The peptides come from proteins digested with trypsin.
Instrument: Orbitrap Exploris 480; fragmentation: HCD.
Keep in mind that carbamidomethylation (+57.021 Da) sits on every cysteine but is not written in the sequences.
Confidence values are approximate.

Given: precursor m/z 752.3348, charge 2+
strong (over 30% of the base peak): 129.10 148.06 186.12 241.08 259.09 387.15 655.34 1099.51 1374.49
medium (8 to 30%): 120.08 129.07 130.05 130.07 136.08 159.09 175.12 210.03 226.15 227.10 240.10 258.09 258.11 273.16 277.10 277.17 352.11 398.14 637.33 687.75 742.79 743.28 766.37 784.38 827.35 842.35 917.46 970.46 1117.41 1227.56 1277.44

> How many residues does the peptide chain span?
The peptide has 13 residues.

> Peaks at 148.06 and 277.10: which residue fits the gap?
A residue mass of 129.04, that of glutamate (E), matches the observed gap of 129.04.

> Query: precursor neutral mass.
A neutral mass of 1502.655 Da follows from (m/z − 1.00728) × 2.

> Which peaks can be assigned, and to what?
y1 +E at 148.06, y2 +E at 277.10, b2 +GK at 186.12, b3 +S at 273.16, b7 at 655.34, b8 +E at 784.38, b9 +W at 970.46, b10 +E at 1099.51, b11 +Q at 1227.56, y1-H2O at 130.05, y2-H2O at 259.09, y3-H2O at 387.15, b7-H2O at 637.33, b8-H2O at 766.37, internal-PE at 227.10, internal-EQ-H2O at 240.10, internal-EQ at 258.11, imm W at 159.09

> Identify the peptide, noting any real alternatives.
* GKSPEGVEWEQEE - almost certain